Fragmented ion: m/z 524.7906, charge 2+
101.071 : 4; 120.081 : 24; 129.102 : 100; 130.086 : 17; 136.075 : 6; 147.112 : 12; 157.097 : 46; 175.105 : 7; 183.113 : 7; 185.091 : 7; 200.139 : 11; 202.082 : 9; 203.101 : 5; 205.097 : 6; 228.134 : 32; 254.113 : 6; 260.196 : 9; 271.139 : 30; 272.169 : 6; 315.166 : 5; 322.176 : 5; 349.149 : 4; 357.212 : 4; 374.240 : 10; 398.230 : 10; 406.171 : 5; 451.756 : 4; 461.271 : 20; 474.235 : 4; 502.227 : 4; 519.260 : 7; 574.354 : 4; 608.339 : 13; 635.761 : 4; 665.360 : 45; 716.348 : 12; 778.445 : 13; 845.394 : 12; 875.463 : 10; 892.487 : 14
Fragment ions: 120.081 = F immonium, 129.102 = a1, 130.086 = y1-NH3, 147.112 = y1, 157.097 = b1, 200.139 = NL-CO internal, 202.082 = SN internal, 205.097 = GF internal, 228.134 = NL internal, 254.113 = b2-NH3, 260.196 = y2, 271.139 = b2, 315.166 = SNL internal, 349.149 = FSN internal, 357.212 = y3-NH3, 374.240 = y3, 406.171 = GFSN internal, 461.271 = y4, 608.339 = y5, 665.360 = y6, 778.445 = y7, 875.463 = y8-NH3, 892.487 = y8
ID: [Carbamyl]-INLGFSNLK
Confidence: very likely, 85%
Could also be: none
PTMs: carbamylation on the N-terminus
Error: -4.4 ppm
Intensity explained: 81%
Cleavages seen: 8 of 8
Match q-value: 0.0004
Protein match: Scavenger receptor cysteine-rich domain-containing protein DMBT1 (DMBT1, Q9UGM3)
Protein positions: 1804-1812
Neutral mass: 1047.567 Da
Order not shown by the fragments: none

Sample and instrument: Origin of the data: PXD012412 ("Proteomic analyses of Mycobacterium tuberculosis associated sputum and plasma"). The study covers Mycobacterium tuberculosis and Homo sapiens. Cleavage enzyme: trypsin. Spectra were recorded on Q Exactive using HCD fragmentation.